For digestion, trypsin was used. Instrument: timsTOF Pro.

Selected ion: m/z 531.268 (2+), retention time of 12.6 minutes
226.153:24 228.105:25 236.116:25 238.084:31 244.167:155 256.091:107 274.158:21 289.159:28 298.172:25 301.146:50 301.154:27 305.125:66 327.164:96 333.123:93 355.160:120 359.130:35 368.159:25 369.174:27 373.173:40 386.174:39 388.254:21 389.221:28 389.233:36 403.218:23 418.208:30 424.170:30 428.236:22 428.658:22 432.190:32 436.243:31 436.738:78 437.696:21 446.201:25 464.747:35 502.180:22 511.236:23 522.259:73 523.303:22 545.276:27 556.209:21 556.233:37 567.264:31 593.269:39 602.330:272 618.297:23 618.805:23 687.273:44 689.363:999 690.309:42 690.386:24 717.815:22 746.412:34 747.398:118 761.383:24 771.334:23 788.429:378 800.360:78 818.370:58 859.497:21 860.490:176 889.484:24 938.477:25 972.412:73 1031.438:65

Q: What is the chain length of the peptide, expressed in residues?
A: 11 residues long.

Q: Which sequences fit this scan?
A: DGTVSGGMIPK
Est. probability: 99%
Lower-ranked matches: none

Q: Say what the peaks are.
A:
* 226.153 = y(2)-H2O
* 244.167 = y(2)
* 256.091 = b(3)-H2O
* 333.123 = internal SGGM
* 355.160 = b(4)-H2O
* 373.173 = b(4)
* 436.243 = y(9)-H2O²⁺
* 436.738 = y(9)-NH3²⁺
* 464.747 = y(10)-H2O²⁺
* 522.259 = precursor-H2O²⁺
* 556.233 = b(7)-H2O
* 602.330 = y(6)
* 687.273 = b(8)-H2O
* 689.363 = y(7)
* 788.429 = y(8)
* 800.360 = b(9)-H2O
* 818.370 = b(9)
* 889.484 = y(9)